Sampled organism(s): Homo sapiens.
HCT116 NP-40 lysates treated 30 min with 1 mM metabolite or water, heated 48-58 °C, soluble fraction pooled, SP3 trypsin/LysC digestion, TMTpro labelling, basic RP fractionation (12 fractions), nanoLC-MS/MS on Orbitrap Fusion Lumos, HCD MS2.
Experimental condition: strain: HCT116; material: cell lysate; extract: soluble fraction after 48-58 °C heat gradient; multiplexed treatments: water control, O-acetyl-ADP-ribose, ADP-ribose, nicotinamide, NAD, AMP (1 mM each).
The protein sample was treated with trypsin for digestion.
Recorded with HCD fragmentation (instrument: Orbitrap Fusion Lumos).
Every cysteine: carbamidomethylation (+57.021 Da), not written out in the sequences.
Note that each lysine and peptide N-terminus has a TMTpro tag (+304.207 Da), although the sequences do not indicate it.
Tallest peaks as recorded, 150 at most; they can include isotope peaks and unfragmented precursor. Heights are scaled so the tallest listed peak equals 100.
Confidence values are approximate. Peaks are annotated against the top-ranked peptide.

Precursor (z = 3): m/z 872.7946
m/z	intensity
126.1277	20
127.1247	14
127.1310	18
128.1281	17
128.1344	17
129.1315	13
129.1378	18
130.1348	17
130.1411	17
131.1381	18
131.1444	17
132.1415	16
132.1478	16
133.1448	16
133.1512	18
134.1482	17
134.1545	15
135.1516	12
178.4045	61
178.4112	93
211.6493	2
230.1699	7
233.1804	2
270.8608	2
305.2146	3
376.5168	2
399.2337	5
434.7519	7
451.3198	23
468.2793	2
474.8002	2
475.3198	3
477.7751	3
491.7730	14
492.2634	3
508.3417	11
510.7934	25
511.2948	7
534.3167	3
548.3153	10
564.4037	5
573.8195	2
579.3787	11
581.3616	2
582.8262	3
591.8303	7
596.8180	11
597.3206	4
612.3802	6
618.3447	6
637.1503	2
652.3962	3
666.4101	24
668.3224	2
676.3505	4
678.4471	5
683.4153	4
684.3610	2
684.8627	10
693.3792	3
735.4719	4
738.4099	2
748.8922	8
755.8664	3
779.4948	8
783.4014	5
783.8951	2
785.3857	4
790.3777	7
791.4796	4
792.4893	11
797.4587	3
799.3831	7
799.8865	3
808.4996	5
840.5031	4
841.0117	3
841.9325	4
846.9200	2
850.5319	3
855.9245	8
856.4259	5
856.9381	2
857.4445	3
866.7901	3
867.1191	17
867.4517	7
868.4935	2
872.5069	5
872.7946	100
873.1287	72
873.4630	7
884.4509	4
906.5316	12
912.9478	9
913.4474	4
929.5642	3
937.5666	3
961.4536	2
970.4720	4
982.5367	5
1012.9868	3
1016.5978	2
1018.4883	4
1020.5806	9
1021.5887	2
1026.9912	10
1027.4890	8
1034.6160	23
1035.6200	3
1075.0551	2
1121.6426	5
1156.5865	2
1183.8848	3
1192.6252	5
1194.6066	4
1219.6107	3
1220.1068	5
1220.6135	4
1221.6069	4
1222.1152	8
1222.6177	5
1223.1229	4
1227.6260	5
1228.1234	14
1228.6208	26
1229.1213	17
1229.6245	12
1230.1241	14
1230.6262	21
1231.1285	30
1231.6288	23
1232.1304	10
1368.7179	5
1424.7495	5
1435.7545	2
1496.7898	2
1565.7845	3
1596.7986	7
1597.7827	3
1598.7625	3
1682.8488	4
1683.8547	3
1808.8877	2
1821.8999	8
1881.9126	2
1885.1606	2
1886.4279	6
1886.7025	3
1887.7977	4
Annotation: 451.32 y_1, 564.40 y_2, 678.45 y_3, 735.47 y_4, 792.49 y_5, 906.53 y_6, 1424.75 y_11, 1596.80 y_13, 1808.89 y_15, 1075.06 y_18++, 468.28 b_1, 581.36 b_2, 652.40 b_3, 808.50 b_4, 1020.58 b_6, 510.79 b_6++, 1192.63 b_8, 596.82 b_8++, 755.87 b_11++, 799.38 b_12++, 855.92 b_13++, 912.95 b_14++, 1881.91 b_15, 1026.99 b_17++, 791.48 b_4-NH3, 668.32 b_9-NH3++, 790.38 b_12-H2O++, 846.92 b_13-H2O++, 961.45 b_16-NH3++, 866.79 prec-H2O+++, 867.12 prec-NH3+++, 872.79 prec+++, 305.21 tag ion, 126.13 tag reporter, 127.12 tag reporter, 127.13 tag reporter, 128.13 tag reporter, 128.13 tag reporter, 129.13 tag reporter, 129.14 tag reporter, 130.13 tag reporter, 130.14 tag reporter, 131.14 tag reporter, 131.14 tag reporter, 132.14 tag reporter, 132.15 tag reporter, 133.14 tag reporter, 133.15 tag reporter, 134.15 tag reporter, 134.15 tag reporter, 135.15 tag reporter, 511.29 b_6++ isotope, 597.32 b_8++ isotope, 799.89 b_12++ isotope, 856.43 b_13++ isotope, 867.45 prec-NH3+++ isotope, 873.13 prec+++ isotope, 873.46 prec+++ 2nd isotope, 913.45 b_14++ isotope, 1021.59 b_6 isotope, 1027.49 b_17++ isotope
Rank 1: YIARPDGDCASSLNGGNIK [secure]
Modifications: only the fixed ones | Chemical formula: C99[13C]14H184N28[15N]4O36S | Calculated monoisotopic mass: 2615.3623 Da | Bonds covered: 14 of 18 | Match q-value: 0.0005 | Source protein: Zinc finger C2HC domain-containing protein 1A (ZC2HC1A, Q96GY0) | Protein positions: 268-286 | Neutral mass: 2615.362 Da | Peptide ends: one end was not made by the enzyme | Residues the ladder does not order: P5-D6, G7-D8, C9-S11